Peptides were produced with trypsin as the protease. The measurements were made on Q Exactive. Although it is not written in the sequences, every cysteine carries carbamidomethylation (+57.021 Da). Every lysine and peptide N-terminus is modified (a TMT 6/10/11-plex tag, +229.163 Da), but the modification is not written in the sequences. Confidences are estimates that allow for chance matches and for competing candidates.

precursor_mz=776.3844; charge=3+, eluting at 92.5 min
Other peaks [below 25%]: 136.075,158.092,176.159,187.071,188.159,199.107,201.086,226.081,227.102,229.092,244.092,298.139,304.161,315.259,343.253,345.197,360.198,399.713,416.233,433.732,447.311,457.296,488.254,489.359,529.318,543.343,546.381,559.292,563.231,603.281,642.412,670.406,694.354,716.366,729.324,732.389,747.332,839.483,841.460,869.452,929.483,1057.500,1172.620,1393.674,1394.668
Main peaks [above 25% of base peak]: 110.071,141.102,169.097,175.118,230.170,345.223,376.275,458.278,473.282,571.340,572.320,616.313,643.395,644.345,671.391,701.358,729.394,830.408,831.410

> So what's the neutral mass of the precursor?
(m/z − 1.00728) × 3 = 2326.131 Da.

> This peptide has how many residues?
18 residues.

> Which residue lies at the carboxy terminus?
R (arginine).

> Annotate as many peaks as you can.
imm. H 110.07
y1-NH3 158.09
y1 175.12
whole tag 230.17
y2 304.16
b6²⁺ 433.73
b2 488.25
b3 559.29
b4 616.31
b5 729.39
y6 732.39
y8-NH3 929.48
y10 1172.62

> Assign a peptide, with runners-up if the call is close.
1. EEAGLHCEPETLLSVEER (98%)
Likely co-fragmented peptide: DALDGPAAEAEPEHSFDGLR (3+, m/z 776.04): y3 345.22, b2 416.23, b3 529.32, b4 644.35, y6 694.35, y7 831.41, b7 869.45, y9 1057.50